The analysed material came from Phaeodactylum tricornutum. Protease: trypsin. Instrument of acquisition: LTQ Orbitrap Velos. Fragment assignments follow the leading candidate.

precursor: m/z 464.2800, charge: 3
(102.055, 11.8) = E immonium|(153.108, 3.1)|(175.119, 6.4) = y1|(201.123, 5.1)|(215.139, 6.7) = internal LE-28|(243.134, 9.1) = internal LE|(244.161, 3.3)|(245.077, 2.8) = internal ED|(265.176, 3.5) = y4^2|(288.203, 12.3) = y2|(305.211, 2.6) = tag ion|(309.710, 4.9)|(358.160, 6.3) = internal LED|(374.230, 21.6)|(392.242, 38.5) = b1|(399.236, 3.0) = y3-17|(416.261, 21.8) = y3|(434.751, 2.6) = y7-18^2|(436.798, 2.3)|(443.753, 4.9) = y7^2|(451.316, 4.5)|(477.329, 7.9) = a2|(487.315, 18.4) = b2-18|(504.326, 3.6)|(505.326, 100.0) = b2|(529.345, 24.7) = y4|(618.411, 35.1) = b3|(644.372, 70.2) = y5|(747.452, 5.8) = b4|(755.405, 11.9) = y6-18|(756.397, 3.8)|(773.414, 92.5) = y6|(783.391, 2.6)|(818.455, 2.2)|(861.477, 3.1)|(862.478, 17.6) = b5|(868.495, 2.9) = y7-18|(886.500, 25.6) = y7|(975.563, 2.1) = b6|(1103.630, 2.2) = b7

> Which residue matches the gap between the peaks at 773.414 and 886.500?
It works out to 113.086, which fits leucine or isoleucine (L/I) (residue mass 113.084).

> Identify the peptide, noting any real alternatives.
[+304.2054]-SILEDLQLR (very strong)